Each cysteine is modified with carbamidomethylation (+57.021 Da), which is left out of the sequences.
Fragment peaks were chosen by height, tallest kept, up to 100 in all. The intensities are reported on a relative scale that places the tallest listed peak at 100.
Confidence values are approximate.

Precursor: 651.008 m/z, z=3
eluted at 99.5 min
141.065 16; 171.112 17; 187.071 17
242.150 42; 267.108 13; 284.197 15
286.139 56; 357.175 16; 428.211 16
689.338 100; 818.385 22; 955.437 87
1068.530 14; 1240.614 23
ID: ADVAAVIAATLHEPCTVGR (prob. 99%)
Modified residues: only the fixed ones; Molecular formula: C83H139N25O27S; Matched intensity: 97%; Cleavages seen: 9 of 18; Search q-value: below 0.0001; Stretches of unproven order: A1-D2, V6-A8, A9-T10, P14-R19
Interpreted peaks: [(171.112, "internal VA"), (187.071, "b2+"), (242.150, "internal VAA"), (267.108, "internal HE"), (284.197, "internal AVI"), (286.139, "b3+"), (357.175, "b4+"), (428.211, "b5+"), (689.338, "y6+"), (818.385, "y7+"), (955.437, "y8+"), (1068.530, "y9+"), (1240.614, "y11+")]

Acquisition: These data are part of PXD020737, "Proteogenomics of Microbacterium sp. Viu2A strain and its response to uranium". The sample material stems from Microbacterium sp. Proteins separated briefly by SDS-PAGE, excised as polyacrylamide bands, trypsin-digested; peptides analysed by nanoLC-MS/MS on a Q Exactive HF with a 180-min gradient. Enzyme used for proteolysis: trypsin. Note that the instrument was Q Exactive HF.